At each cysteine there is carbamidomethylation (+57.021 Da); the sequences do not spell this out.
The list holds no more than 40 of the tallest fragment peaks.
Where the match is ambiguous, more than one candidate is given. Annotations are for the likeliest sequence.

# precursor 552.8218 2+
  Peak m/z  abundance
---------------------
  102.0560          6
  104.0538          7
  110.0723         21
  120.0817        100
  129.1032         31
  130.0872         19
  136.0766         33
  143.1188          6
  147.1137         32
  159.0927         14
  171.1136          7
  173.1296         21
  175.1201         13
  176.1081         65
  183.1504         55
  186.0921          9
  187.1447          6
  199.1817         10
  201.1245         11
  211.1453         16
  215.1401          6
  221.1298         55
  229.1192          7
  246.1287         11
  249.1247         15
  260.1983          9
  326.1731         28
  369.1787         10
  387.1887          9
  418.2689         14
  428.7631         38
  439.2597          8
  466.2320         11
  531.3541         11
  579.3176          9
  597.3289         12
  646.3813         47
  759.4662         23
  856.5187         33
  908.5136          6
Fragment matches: 147.1137 [y1 +K] | 260.1983 [y2 +I] | 418.2689 [y4 +SA] | 531.3541 [y5 +I] | 646.3813 [y6 +D] | 759.4662 [y7 +I] | 856.5187 [y8 +P] | 428.7631 [y8^2] | 249.1247 [b2 +FT] | 129.1032 [y1-18] | 130.0872 [y1-17] | 221.1298 [a2] | 173.1296 [int. IS-28] | 183.1504 [int. PI-28] | 201.1245 [int. IS] | 211.1453 [int. PI] | 229.1192 [int. ID] | 326.1731 [int. PID] | 387.1887 [int. DISA] | 439.2597 [int. PIDI] | 597.3289 [int. PIDISA] | 120.0817 [imm(F)]
Candidate: FTPIDISAIK (near certain)
Molecular formula: C52H85N11O15; From protein: Replication factor C subunit 3 (RFC3, A0A1D8PNV1); Taxon: Candida albicans; Measured neutral mass: 1103.629 Da

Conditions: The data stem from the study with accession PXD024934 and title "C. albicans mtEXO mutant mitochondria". The sample analysed here came from Candida albicans. Experimental condition: material: isolated mitochondria; extract: FASP trypsin digest. Digestion protease: trypsin. Spectra were acquired by HCD fragmentation; the instrument was LTQ Orbitrap Elite.